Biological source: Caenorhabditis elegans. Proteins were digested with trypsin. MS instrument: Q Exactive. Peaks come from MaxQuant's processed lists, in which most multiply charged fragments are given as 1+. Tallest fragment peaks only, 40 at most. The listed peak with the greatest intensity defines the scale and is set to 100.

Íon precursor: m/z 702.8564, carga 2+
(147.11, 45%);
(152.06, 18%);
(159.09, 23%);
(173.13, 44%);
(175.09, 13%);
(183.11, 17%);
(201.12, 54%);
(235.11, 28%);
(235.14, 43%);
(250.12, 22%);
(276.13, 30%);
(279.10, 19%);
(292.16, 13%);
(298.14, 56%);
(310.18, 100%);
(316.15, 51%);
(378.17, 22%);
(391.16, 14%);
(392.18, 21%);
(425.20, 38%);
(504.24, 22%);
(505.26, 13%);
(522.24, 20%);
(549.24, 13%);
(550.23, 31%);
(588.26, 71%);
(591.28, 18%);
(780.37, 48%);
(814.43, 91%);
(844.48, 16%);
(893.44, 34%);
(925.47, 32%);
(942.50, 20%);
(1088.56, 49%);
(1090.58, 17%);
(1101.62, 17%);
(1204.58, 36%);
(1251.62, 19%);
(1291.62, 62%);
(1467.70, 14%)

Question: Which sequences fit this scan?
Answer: LSDFQLLYDYK
Assignment confidence: very strong

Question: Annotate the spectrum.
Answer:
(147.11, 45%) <y1>;
(152.06, 18%) <unknown>;
(159.09, 23%) <unknown>;
(173.13, 44%) <a2>;
(175.09, 13%) <unknown>;
(183.11, 17%) <b2-H2O>;
(201.12, 54%) <b2>;
(235.11, 28%) <unknown>;
(235.14, 43%) <unknown>;
(250.12, 22%) <unknown>;
(276.13, 30%) <internal FQ>;
(279.10, 19%) <internal YD>;
(292.16, 13%) <y2-H2O>;
(298.14, 56%) <b3-H2O>;
(310.18, 100%) <y2>;
(316.15, 51%) <b3>;
(378.17, 22%) <unknown>;
(391.16, 14%) <internal DFQ>;
(392.18, 21%) <internal LYD>;
(425.20, 38%) <y3>;
(504.24, 22%) <internal DFQL>;
(505.26, 13%) <unknown>;
(522.24, 20%) <unknown>;
(549.24, 13%) <unknown>;
(550.23, 31%) <unknown>;
(588.26, 71%) <y4>;
(591.28, 18%) <b5>;
(780.37, 48%) <unknown>;
(814.43, 91%) <y6>;
(844.48, 16%) <unknown>;
(893.44, 34%) <unknown>;
(925.47, 32%) <y7-NH3>;
(942.50, 20%) <y7>;
(1088.56, 49%) <unknown>;
(1090.58, 17%) <unknown>;
(1101.62, 17%) <unknown>;
(1204.58, 36%) <y9>;
(1251.62, 19%) <unknown>;
(1291.62, 62%) <y10>;
(1467.70, 14%) <unknown>

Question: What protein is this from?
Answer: RRM domain-containing protein (CELE_W05F2.6, Q9TYT7), residues 393 to 403.

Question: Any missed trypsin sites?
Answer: No, none.